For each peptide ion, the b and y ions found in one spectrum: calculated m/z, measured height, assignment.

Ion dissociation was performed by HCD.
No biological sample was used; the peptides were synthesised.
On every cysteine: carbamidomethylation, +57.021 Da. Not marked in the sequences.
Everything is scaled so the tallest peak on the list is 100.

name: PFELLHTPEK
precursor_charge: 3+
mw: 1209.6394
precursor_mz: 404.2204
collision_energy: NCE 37
peak_mz: [147.1128, 187.1077, 245.1284, 276.1554, 306.1610, 362.7030, 369.2027, 373.2082, 374.1711, 474.2558, 487.2551, 600.3392, 611.3148, 724.3988, 837.4828, 838.4457]
relInt: [80, 4, 45, 22, 10, 4, 10, 100, 71, 39, 38, 8, 9, 11, 6, 4]
assignment: ["y1", "y3++", "b2", "y2", "y5++", "y6++", "b6++", "y3", "b3", "y4", "b4", "b5", "y5", "y6", "y7", "b7"]

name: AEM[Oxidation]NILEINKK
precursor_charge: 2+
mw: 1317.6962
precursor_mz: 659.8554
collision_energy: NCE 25
peak_mz: [147.1128, 201.0870, 275.2078, 348.1224, 389.2507, 462.1653, 502.3347, 559.8156, 575.2494, 624.3369, 631.3774, 688.3334, 744.4614, 817.3760, 857.5455, 930.4601, 971.5884, 1118.6238]
relInt: [30, 12, 8, 16, 22, 17, 23, 94, 37, 25, 30, 7, 100, 10, 22, 6, 36, 17]
assignment: ["y1", "b2", "y2", "b3", "y3", "b4", "y4", "y9++", "b5", "y10++", "y5", "b6", "y6", "b7", "y7", "b8", "y8", "y9"]

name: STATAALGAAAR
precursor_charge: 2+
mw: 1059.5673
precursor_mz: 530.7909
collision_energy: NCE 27
peak_mz: [175.1190, 189.0870, 246.1561, 260.1241, 279.6715, 317.1932, 350.7086, 361.1718, 388.2303, 401.2325, 432.2089, 436.7511, 445.2518, 487.2749, 503.2460, 558.3358, 616.3301, 629.3729, 673.3515, 700.4100, 744.3887, 801.4577, 815.4258, 872.4948]
relInt: [4, 20, 4, 7, 1, 8, 1, 14, 13, 3, 8, 3, 100, 1, 12, 58, 5, 82, 1, 53, 1, 41, 1, 33]
assignment: ["y1", "b2", "y2", "b3", "y6++", "y3", "y8++", "b4", "y4", "y9++", "b5", "y10++", "y5", "y11++", "b6", "y6", "b7", "y7", "b8", "y8", "b9", "y9", "b10", "y10"]

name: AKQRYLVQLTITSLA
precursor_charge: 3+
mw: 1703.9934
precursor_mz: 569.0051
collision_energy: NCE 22
peak_mz: [200.1394, 203.1390, 290.1711, 601.3562, 657.8983, 708.4221, 751.9381, 808.4802]
relInt: [2, 22, 4, 22, 24, 29, 100, 23]
assignment: ["b2", "y2", "y3", "b10++", "b11++", "b12++", "b13++", "b14++"]

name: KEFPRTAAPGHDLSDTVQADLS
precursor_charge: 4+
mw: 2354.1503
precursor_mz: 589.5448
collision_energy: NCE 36
peak_mz: [106.0499, 110.0706, 219.1339, 258.1448, 405.2133, 415.7296, 436.5546, 451.2481, 474.2492, 499.7745, 502.2660, 503.2599, 528.2853, 541.6022, 575.2848, 596.8147, 608.3076, 650.9887, 650.9938, 654.3282, 674.6729, 710.8702, 754.3862, 811.8997, 862.4235, 901.4890, 911.9578]
relInt: [62, 94, 51, 7, 10, 2, 19, 12, 12, 4, 4, 12, 6, 75, 100, 11, 13, 6, 6, 35, 5, 23, 15, 34, 62, 12, 30]
assignment: ["y1", "Imm-H", "y2", "b2", "b3", "b7++", "b12+++", "b8++", "b13+++", "b9++", "b4", "b14+++", "b10++", "b15+++", "b16+++", "b11++", "b17+++", "y19+++", "b18+++", "b12++", "b19+++", "b13++", "b14++", "b15++", "b16++", "b8", "b17++"]

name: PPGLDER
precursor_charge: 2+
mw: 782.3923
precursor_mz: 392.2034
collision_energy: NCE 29
peak_mz: [175.1190, 195.1128, 252.1343, 295.1506, 304.1616, 343.6770, 365.2183, 419.1885, 480.2453, 532.2725, 589.2940, 609.2878, 686.3468]
relInt: [13, 2, 1, 1, 68, 74, 2, 5, 15, 6, 43, 1, 100]
assignment: ["y1", "b2", "b3", "y5++", "y2", "y6++", "b4", "y3", "b5", "y4", "y5", "b6", "y6"]

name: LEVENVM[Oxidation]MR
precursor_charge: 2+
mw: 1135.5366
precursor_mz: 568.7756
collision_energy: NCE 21
peak_mz: [175.1190, 243.1339, 342.2024, 447.7122, 453.1948, 471.2449, 512.2335, 552.2632, 666.3062, 684.3563, 795.3488, 894.4172, 1023.4598]
relInt: [10, 90, 16, 48, 29, 19, 6, 14, 40, 8, 47, 100, 12]
assignment: ["y1", "b2", "b3", "y7++", "y3", "b4", "y8++", "y4", "y5", "b6", "y6", "y7", "y8"]

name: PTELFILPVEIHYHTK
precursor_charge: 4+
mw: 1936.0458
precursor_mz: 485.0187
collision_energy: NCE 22
peak_mz: [147.1128, 229.1187, 328.1503, 375.2014, 412.8960, 441.2344, 562.2984, 588.3028, 597.6541, 618.8404, 675.3824, 701.3868, 927.4683]
relInt: [2, 1, 2, 15, 4, 7, 100, 24, 2, 16, 4, 33, 3]
assignment: ["y1", "y5+++", "b3", "y9+++", "y10+++", "b4", "y9++", "b5", "b15+++", "y10++", "y11++", "b6", "y7"]

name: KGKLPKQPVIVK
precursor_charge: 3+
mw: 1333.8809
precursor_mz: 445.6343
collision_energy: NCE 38
peak_mz: [147.1128, 186.1237, 214.1550, 246.1812, 262.6814, 278.1969, 314.2187, 326.7289, 359.2653, 390.7581, 406.2737, 427.3027, 439.2845, 454.8000, 458.3337, 488.8188, 511.3420, 524.3555, 545.3608, 555.3865, 603.9003, 683.4450, 780.5090, 811.5400, 908.5928, 976.6302]
relInt: [100, 39, 1, 65, 1, 16, 12, 14, 41, 16, 2, 21, 9, 7, 13, 14, 2, 12, 3, 57, 2, 3, 8, 3, 11, 2]
assignment: ["y1", "b2", "b4++", "y2", "b5++", "y5++", "b3", "b6++", "y3", "b7++", "y7++", "b4", "b8++", "y8++", "y4", "b9++", "y9++", "b5", "b10++", "y5", "y11++", "y6", "b7", "y7", "y8", "b9"]

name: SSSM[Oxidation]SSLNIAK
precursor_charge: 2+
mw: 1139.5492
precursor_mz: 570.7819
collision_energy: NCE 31
peak_mz: [147.1128, 175.0713, 218.1499, 262.1034, 331.2340, 409.1388, 440.2339, 445.2769, 483.7499, 527.2659, 558.3610, 645.3930, 732.4250, 879.4604, 966.4924]
relInt: [38, 25, 43, 2, 13, 4, 12, 18, 19, 10, 20, 37, 100, 31, 27]
assignment: ["y1", "b2", "y2", "b3", "y3", "b4", "y8++", "y4", "y9++", "y10++", "y5", "y6", "y7", "y8", "y9"]

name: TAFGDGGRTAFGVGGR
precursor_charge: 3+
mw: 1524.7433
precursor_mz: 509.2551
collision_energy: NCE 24
peak_mz: [173.0921, 175.1190, 223.1295, 232.1404, 289.1619, 296.6637, 320.1605, 377.1819, 381.6801, 388.2303, 432.2039, 445.2518, 460.7567, 467.7225, 489.2674, 492.2089, 517.7781, 541.2567, 575.2916, 592.3202, 603.8024, 619.3016, 663.3573, 677.3365, 712.8551, 762.3529, 764.4050, 934.4377]
relInt: [18, 1, 1, 1, 1, 1, 2, 1, 1, 1, 1, 3, 1, 1, 1, 1, 11, 1, 10, 2, 45, 1, 1, 100, 8, 1, 1, 1]
assignment: ["b2", "y1", "y5++", "y2", "y3", "y6++", "b3", "b4", "b8++", "y4", "b9++", "y5", "y9++", "b10++", "y10++", "b5", "y11++", "b11++", "y12++", "y6", "y13++", "b13++", "y7", "y14++", "y15++", "b8", "y8", "b10"]

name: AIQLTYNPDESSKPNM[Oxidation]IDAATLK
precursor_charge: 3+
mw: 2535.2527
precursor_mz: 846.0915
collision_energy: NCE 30
peak_mz: [147.1128, 185.1284, 260.1969, 313.1870, 361.2445, 426.2711, 432.2816, 503.3188, 527.3188, 545.2841, 609.3315, 618.3457, 652.8476, 696.3636, 731.4298, 760.8849, 804.4250, 818.3984, 866.9247, 923.9462, 1005.4778, 1056.0017, 1089.5609, 1112.5437, 1145.5474, 1176.5730, 1217.6559, 1304.6879, 1391.7198, 1520.7625, 1732.8422]
relInt: [12, 37, 12, 99, 14, 13, 9, 25, 9, 5, 4, 9, 2, 5, 4, 12, 3, 8, 100, 40, 35, 51, 46, 33, 3, 7, 6, 7, 6, 3, 5]
assignment: ["y1", "b2", "y2", "b3", "y3", "b4", "y4", "y5", "b5", "y10++", "y11++", "y6", "y12++", "y13++", "y7", "y14++", "b7", "y15++", "y16++", "y17++", "y18++", "y19++", "y10", "y20++", "b10", "y21++", "y11", "y12", "y13", "y14", "y16"]

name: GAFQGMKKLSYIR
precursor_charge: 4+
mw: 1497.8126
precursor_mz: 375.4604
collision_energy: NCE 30
peak_mz: [129.0659, 175.1190, 276.1343, 288.2030, 326.1949, 365.8830, 390.2423, 408.5692, 451.2664, 454.2898, 457.5919, 519.8101, 538.2984, 548.3208, 612.3501, 651.3824, 685.8843, 779.4774, 907.5724]
relInt: [26, 44, 23, 16, 4, 3, 8, 4, 28, 22, 23, 8, 91, 100, 23, 85, 2, 52, 11]
assignment: ["b2", "y1", "b3", "y2", "y5++", "y9+++", "y6++", "y10+++", "y3", "y7++", "y11+++", "y8++", "y4", "y9++", "y10++", "y5", "y11++", "y6", "y7"]